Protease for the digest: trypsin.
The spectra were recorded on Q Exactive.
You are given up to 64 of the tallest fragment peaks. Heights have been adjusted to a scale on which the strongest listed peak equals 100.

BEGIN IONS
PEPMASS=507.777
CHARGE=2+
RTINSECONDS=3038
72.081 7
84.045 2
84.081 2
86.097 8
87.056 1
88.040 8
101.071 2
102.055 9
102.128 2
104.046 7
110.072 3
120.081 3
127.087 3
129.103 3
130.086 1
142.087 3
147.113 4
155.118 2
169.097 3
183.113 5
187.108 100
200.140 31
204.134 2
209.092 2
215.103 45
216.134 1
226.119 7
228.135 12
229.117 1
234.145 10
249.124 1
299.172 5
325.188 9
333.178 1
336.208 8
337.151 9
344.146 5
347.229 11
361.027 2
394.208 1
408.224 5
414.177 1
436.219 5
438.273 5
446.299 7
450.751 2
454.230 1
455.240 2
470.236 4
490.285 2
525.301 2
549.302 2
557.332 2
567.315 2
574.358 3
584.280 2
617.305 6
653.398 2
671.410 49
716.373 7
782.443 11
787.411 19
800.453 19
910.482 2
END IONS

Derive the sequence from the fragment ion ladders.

The precursor at m/z 507.777 with charge 2+ has a neutral mass of 1013.539 Da.

For the y series, read from the C-terminus and start from water plus a proton (19.018):
y1 147.113: +128.095 = K
y2 234.145: +87.032 = S
y3 347.229: +113.084 = L/I
y4 446.299: +99.070 = V
y5 574.358: +128.059 = Q
y6 671.410: +97.052 = P
y7 800.453: +129.043 = E
What is left from the last y ion to MH+: 214.09 = a gap that could be D + V

b series, read from the N-terminus, starting from a proton (1.007):
b2 215.103: +214.096 = a gap that could be D + V
b3 344.146: +129.043 = E

These singly charged ions give only part of the sequence: <gap 214.096>EPQVLSK. Read L as L or I.

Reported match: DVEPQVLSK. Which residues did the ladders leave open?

214.096: DV, 214.095 by calculation
Its calculated mass is 1013.539 Da, and the precursor gives 1013.539.

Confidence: 0.99
Ion assignments: 187.108 [a2], 671.410 [y6], 215.103 [b2], 800.453 [y7], 347.229 [y3], 782.443 [y7-H2O], 234.145 [y2], 325.188 [int PQV], 102.055 [immonium E], 86.097 [immonium L/I], 336.208 [y6++], 88.040 [a1], 446.299 [y4], 72.081 [immonium V], 226.119 [int PQ], 344.146 [b3], 438.273 [int PQVL], 147.113 [y1], 129.103 [y1-H2O], 574.358 [y5], 84.045 [immonium E-H2O], 84.081 [immonium K-NH3], 557.332 [y5-NH3], 653.398 [y6-H2O], 525.301 [int PQVLS], 101.071 [immonium Q], 130.086 [y1-NH3], 454.230 [int VEPQ], 216.134 [y2-H2O], 229.117 [int VE]
Probably mixed in: NLAVFHEGK, charge 2, m/z 507.77; its peaks: 204.134 [y2], 228.135 [b2], 299.172 [b3], 333.178 [y3], 470.236 [y4], 617.305 [y5], 716.373 [y6], 787.411 [y7]